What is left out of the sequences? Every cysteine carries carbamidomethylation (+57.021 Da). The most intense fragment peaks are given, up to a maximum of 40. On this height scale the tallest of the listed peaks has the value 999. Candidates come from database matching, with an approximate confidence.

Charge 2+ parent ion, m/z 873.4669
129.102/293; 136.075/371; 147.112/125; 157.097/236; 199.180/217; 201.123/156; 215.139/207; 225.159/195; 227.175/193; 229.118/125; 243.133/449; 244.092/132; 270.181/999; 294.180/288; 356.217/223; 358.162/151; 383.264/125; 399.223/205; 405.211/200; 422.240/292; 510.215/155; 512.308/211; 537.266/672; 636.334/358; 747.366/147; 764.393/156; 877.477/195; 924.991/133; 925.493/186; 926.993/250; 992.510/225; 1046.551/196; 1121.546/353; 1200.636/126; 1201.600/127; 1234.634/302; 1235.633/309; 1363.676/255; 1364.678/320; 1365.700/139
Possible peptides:
1) GVLLEIEDLQVN[+0.9840]QFK 0.95
Modifications: deamidation on N12 | Formula: C79H128N18O26 | Source protein: Ras GTPase-activating-like protein IQGAP1 (IQGAP1, P46940) | Protein positions: 1572-1586 | Precursor neutral mass: 1744.919 Da
Peak annotations: y1 at 147.112; y2 at 294.180; y3 at 422.240; y4 at 537.266; y5 at 636.334; y6 at 764.393; y7 at 877.477; y8 at 992.510; y9 at 1121.546; y10 at 1234.634; y11 at 1363.676; b2 at 157.097; b3 at 270.181; b4 at 383.264; b5 at 512.308; y3-NH3 at 405.211; y6-NH3 at 747.366; a2 at 129.102; int(LL-CO) at 199.180; int(DL-CO) at 201.123; int(LE-CO) at 215.139; int(LL) at 227.175; int(DL) at 229.118; int(LE) at 243.133; int(N[+0.9840]Q) at 244.092; int(LLE) at 356.217; int(IED) at 358.162; y10 isotope at 1235.633; y11 isotope at 1364.678

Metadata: The sample was prepared from Homo sapiens. Conditions of this sample: strain: HCA2-hTert; material: primary fibroblasts; genotype: ATG5 knockout; treatment: heavy SILAC labeling (13C6 Arg, 13C6 Lys); time: 4 days of labeling; medium: SILAC MEM with 15% dialyzed FBS; setting: confluent quiescent culture; fraction: 3. The protein sample was treated with trypsin for digestion. Fragmentation method: HCD.